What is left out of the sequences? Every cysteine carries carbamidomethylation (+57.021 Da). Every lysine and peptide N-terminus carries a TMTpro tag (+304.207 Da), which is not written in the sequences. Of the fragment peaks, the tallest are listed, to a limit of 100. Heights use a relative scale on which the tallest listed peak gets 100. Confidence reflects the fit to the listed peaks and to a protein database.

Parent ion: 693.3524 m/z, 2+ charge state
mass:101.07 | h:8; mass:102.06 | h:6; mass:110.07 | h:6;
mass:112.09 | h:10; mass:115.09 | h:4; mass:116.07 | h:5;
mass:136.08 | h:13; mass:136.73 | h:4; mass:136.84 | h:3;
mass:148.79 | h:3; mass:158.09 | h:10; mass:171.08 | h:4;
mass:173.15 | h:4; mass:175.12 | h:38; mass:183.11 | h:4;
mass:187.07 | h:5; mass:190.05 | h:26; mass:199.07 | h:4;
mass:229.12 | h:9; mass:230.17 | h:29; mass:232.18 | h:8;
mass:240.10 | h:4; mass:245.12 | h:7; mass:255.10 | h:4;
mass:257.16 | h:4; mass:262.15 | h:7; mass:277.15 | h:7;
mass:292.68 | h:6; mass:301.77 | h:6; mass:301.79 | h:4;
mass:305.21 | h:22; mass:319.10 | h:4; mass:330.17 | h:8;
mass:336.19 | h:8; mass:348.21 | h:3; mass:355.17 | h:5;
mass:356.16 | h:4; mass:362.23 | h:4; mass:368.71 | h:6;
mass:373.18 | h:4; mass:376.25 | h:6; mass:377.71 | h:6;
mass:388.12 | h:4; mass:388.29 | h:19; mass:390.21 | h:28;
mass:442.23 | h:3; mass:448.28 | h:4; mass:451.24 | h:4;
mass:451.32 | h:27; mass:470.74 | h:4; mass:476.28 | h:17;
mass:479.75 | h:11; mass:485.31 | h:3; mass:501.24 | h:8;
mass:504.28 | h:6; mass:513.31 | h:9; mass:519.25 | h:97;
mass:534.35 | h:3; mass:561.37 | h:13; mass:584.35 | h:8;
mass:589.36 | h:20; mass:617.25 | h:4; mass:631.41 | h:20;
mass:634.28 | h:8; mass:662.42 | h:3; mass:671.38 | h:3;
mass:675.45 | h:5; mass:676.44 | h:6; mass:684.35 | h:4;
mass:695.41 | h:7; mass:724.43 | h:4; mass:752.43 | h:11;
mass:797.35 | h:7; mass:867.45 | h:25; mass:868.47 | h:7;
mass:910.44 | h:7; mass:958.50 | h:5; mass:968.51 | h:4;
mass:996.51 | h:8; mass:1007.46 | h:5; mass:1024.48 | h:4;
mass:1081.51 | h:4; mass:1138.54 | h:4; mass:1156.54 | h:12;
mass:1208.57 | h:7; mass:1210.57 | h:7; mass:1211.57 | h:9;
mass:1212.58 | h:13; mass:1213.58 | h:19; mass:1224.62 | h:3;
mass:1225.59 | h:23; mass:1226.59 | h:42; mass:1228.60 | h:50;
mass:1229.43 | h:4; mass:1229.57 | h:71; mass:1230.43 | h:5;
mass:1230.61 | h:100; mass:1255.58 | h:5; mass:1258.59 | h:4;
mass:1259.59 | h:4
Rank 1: GNLYDEQSR
Certainty: 99%
PTMs: only the fixed ones
Formula: C52[13C]7H93N15[15N]2O21
Calculated monoisotopic mass: 1384.6907 Da
Bonds covered: 8 of 8
What each peak is:
y(4)+: 519.25
y(1)+: 175.12
y(3)+: 390.21
b(5)+: 867.45
intact tag: 305.21
b(3)+: 589.36
b(8)+ 13C2: 1213.58
b(2)+: 476.28
b(8)+ 13C: 1212.58
a(3)+: 561.37
imm Y: 136.08
b(4)+: 752.43
y(1)-NH3+: 158.09
imm R-NH3: 112.09
b(8)+: 1211.57
y(5)+: 634.28
imm Q: 101.07
y(4)-H2O+: 501.24
y(2)-NH3+: 245.12
y(2)+: 262.15
y(6)+: 797.35
imm E: 102.06
b(1)+: 362.23
a(4)+: 724.43
parent-H2O++: 684.35
y(5)-NH3+: 617.25
y(3)-NH3+: 373.18
a(2)+: 448.28

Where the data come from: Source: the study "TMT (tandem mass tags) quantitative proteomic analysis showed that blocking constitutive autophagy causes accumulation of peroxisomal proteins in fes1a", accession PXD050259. Sample origin: Arabidopsis thaliana. Sample details: material: seedlings; medium: MS solid medium. Digest: trypsin. Acquisition: HCD on Q Exactive HF.